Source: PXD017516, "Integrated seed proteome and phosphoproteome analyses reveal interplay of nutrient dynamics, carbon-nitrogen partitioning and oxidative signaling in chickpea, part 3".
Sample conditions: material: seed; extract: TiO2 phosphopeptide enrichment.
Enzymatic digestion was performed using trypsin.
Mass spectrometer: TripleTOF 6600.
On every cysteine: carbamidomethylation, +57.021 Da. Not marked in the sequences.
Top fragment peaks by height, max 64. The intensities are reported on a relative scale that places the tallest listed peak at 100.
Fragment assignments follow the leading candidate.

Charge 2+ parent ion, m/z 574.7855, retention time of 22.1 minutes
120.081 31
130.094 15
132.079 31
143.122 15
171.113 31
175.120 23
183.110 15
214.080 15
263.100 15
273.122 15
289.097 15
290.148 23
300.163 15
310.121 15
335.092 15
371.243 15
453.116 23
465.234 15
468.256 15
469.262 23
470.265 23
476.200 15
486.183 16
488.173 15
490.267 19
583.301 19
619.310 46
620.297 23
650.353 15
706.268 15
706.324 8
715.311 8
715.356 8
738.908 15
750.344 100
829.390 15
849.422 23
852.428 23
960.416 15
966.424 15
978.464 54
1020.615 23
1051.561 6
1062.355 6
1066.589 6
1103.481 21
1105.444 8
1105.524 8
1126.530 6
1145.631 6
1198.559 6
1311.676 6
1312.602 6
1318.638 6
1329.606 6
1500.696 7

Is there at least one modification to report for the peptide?
No modification to report.

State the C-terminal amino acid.
R (arginine).

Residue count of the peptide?
Peptide length = 10 residues.

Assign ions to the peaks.
b2 (171.113), y1 (175.120), y2-NH3 (273.122), y2 (290.148), y4 (490.267), y5 (619.310), y6 (750.344), y7 (849.422), y8 (978.464)

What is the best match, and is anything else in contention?
VAEVMETVDR
Confidence: 99%
Also possible: none

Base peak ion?
The m/z 750.344 peak is y6, meaning the last 6 residues (METVDR), charge 1+.